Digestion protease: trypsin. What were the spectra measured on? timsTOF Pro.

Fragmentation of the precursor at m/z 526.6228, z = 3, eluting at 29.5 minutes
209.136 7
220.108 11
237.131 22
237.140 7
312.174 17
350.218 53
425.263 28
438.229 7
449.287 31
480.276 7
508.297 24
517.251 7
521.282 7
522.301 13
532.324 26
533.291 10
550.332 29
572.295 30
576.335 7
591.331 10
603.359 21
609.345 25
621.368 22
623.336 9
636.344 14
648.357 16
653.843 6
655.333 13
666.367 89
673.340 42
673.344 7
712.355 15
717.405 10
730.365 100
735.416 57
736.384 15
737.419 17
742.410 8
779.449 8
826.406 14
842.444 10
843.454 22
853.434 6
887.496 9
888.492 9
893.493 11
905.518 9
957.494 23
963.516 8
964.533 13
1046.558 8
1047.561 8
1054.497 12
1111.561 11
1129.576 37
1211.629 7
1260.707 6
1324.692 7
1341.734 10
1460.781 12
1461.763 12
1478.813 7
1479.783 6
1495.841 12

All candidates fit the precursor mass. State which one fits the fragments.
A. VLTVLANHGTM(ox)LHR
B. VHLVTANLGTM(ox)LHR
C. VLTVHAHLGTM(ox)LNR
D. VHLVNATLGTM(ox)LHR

Option B: VHLVTANLGTM(ox)LHR.

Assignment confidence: confident
Fragment matches:
y2 312.174
y3 425.263
y4 572.295
y5 673.344
y6 730.365
y7 843.454
y8 957.494
y10 1129.576
y12 1341.734
y13 1478.813
b2 237.131
b3 350.218
b4 449.287
b5 550.332
b6 621.368
b7 735.416
b9 905.518
y4-CH4SO 508.297
y5-CH4SO 609.345
y5-H2O 655.333
y6-CH4SO 666.367
y6-H2O 712.355
y7-CH4SO 779.449
y8-CH4SO 893.493
y9-CH4SO 964.533
y10-H2O 1111.561
y11-NH3 1211.629
y12-NH3 1324.692
y13-H2O 1460.781
y13-NH3 1461.763
b5-H2O 532.324
b6-H2O 603.359
b7-H2O 717.405
b9-H2O 887.496
b9-NH3 888.492
a2 209.136